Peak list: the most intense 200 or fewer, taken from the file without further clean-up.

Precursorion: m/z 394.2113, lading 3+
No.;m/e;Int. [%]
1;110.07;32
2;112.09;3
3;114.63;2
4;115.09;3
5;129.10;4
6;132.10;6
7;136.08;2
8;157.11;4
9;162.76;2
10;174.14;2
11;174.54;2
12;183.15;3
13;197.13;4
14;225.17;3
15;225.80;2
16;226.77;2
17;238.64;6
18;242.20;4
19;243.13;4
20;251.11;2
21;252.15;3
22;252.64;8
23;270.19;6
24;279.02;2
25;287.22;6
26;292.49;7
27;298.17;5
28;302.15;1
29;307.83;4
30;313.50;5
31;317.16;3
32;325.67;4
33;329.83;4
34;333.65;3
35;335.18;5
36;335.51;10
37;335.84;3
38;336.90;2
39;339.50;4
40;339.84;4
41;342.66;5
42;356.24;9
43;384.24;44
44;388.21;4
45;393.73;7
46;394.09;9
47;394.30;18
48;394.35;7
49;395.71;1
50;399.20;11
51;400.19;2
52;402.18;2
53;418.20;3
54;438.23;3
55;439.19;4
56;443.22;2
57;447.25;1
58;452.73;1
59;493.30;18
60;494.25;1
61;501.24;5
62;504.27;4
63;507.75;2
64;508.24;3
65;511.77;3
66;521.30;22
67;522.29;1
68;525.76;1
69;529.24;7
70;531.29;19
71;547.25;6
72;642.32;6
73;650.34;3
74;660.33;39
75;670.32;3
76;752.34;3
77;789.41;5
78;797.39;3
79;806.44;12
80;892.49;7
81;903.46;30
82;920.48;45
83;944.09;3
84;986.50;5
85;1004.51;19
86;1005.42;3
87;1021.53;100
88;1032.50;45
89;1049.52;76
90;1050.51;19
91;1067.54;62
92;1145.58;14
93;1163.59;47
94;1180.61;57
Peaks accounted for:
- immonium H, 110.07
- immonium R-NH3, 112.09
- y1, 132.10
- a2, 242.20
- y2-H2O, 243.13
- b4-H2O++, 252.15
- b4-NH3++, 252.64
- b2, 270.19
- b5-NH3++, 317.16
- b5++, 325.67
- a3, 356.24
- b3, 384.24
- p-H2O+++, 388.21
- y6++, 399.20
- internal ERN, 400.19
- a4, 493.30
- b4-NH3, 504.27
- b4, 521.30
- internal ERNE, 529.24
- y4, 531.29
- y5-H2O, 642.32
- b5, 650.34
- y5, 660.33
- b6-NH3, 789.41
- y6, 797.39
- b6, 806.44
- b7-NH3, 903.46
- b7, 920.48
- a8, 1021.53
- b8-NH3, 1032.50
- b8, 1049.52
- p, 1180.61
ID: RINHERNEL (0.99)
Theoretical neutral mass: 1179.6109 Da; Precursor error: +1.0 ppm; Matched intensity: 63%; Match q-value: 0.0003; Stretches of unproven order: R1-I2

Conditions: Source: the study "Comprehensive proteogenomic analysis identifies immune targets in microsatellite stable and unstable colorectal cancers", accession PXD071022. The biological material was derived from Homo sapiens. Recorded for this sample: material: primary tumor tissue (colon); clinical group: colorectal adenocarcinoma; extract: HLA class I peptides (W6/32 immunoprecipitation). No enzymatic digestion preceded the measurement of these peptides. Source instrument: Orbitrap Ascend.